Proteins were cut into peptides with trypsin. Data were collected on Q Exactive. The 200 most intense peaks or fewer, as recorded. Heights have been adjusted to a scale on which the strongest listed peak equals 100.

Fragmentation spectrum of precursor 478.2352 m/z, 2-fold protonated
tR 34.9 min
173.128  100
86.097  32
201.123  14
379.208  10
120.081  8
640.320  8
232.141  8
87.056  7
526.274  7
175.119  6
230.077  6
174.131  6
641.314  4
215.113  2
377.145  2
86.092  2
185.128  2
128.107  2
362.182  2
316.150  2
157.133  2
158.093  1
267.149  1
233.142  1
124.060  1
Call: SLDNFFGR
Chance of being right: 0.99
Alternatives: -
PTMs: none | Molecular formula: C43H62N12O13 | Theoretical neutral mass: 954.4559 Da | Precursor mass error: -0.1 ppm | Bond coverage: 6 of 7
Fragment matches:
| m/z | ion |
|---|---|
| 175.119 | y1+ +R |
| 232.141 | y2+ +G |
| 379.208 | y3+ +F |
| 526.274 | y4+ +F |
| 640.320 | y5+ +N |
| 201.123 | b2+ +SL |
| 316.150 | b3+ +D |
| 158.093 | y1-NH3+ |
| 215.113 | y2-NH3+ |
| 362.182 | y3-NH3+ |
| 173.128 | a2+ |
| 230.077 | DN internal |
| 377.145 | DNF internal |
| 86.097 | immonium L/I |
| 87.056 | immonium N |
| 120.081 | immonium F |
| 174.131 | a2+ isotope |
| 233.142 | y2+ isotope |